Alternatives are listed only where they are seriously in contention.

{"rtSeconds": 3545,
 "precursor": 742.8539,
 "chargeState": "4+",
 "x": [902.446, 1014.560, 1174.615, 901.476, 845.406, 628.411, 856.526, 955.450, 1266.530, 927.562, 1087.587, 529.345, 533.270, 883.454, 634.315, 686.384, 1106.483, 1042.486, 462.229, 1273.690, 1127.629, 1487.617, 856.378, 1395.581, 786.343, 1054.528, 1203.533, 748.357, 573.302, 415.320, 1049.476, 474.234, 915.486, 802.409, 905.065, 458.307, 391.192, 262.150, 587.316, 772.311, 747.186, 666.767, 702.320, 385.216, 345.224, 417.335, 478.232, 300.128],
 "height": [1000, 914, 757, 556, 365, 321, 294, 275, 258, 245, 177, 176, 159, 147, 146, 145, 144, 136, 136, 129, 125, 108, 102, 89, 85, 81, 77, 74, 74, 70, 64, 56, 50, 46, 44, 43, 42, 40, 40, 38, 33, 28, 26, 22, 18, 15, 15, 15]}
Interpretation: VPGYGVITNIINGQFEC[Carbamidomethyl]GM[Oxidation]GPNTAAESR
Est. probability: 99%
Mods: carbamidomethylation on C17 and oxidation on M19; Chemical formula: C126H198N36O43S2; Explained intensity: 47%; Backbone bonds with an ion: 17 of 27
Assignments:
ion	m/z
b10	1014.560
b9	901.476
y8	845.406
y12	1266.530
y5	533.270
b9-H2O	883.454
y6	634.315
b7	686.384
y11	1106.483
y11-CH4SO	1042.486
y4	462.229
b11	1127.629
y13	1395.581
y7	748.357
b6	573.302
y10	1049.476
b5	474.234
y3	391.192
y2	262.150
internal-PGYGVI	587.316
internal-NGQ	300.128
Apparently also in the isolation window: LVEAEC[Carbamidomethyl]PGVVSC[Carbamidomethyl]ADIVALVAR/3 at m/z 743.38, with y3 345.224, y4 458.307, y5 529.345, y6 628.411, y8 856.526, y9 927.562, b9 955.450, b10 1054.528, y10 1087.587, y11 1174.615, y12 1273.690

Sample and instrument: Protease used: trypsin. Instrument used: Q Exactive.